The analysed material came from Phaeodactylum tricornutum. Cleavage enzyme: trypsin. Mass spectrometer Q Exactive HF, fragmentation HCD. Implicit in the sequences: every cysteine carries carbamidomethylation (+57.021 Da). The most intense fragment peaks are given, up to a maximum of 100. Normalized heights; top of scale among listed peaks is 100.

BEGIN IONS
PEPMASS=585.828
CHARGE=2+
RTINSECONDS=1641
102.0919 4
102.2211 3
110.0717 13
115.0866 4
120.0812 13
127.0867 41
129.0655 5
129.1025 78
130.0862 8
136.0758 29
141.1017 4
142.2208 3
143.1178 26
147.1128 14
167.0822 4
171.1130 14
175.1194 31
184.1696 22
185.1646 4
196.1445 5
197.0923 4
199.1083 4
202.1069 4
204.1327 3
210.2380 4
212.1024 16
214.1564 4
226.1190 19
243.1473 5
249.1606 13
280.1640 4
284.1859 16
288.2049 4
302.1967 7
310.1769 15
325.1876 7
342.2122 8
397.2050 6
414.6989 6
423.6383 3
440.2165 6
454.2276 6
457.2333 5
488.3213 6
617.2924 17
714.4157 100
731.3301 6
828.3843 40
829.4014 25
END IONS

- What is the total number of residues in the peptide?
  The peptide has 10 residues.

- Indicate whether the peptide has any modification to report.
  None to report.

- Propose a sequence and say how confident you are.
  - VNKDPESLLR (prob. 99%)

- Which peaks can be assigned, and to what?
  y1 at 175.1194, b2-NH3 at 197.0923, y2 at 288.2049, b3-NH3 at 325.1876, b3 at 342.2122, b4-NH3 at 440.2165, b4 at 457.2333, y4 at 488.3213, y6 at 714.4157